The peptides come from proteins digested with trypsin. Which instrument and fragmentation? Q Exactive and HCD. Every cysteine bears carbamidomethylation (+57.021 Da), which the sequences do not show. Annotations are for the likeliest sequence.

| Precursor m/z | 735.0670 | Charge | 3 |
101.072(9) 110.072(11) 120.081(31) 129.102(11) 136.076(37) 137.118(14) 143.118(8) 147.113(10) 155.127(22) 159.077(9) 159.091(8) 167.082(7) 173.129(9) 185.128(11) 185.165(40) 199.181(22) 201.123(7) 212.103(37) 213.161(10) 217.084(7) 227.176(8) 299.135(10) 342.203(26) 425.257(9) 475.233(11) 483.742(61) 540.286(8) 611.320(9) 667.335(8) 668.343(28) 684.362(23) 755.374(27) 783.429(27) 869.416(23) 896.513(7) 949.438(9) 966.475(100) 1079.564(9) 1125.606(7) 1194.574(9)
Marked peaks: immonium Q = 101.072 | y1-H2O = 137.118 | y1 = 155.127 | AS internal = 159.077 | a2 = 185.165 | LL-CO internal = 199.181 | PN internal = 212.103 | b2 = 213.161 | LL internal = 227.176 | PNS internal = 299.135 | LLD internal = 342.203 | y4 = 425.257 | y10-NH3(2+) = 475.233 | y10(2+) = 483.742 | y11(2+) = 540.286 | y6 = 611.320 | b8-NH3 = 667.335 | y7 = 668.343 | b8 = 684.362 | y8 = 755.374 | b9 = 783.429 | y9 = 869.416 | b10 = 896.513 | y10-NH3 = 949.438 | y10 = 966.475 | y11 = 1079.564 | y12 = 1194.574
Ranking:
1) LVGQGASAVLLDLPNSGGEAQAK(+8.01) | 99%
Mods: a heavy SILAC label on K23
Molecular formula: C88[13C]6H159N25[15N]2O33
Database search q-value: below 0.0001
From protein: 3-hydroxyacyl-CoA dehydrogenase type-2 (HSD17B10, Q99714)
Position in protein: 30-52
Measured neutral mass: 2202.179 Da
Stretches of unproven order: L1-V2, G3-A8, G18-E19, A20-A22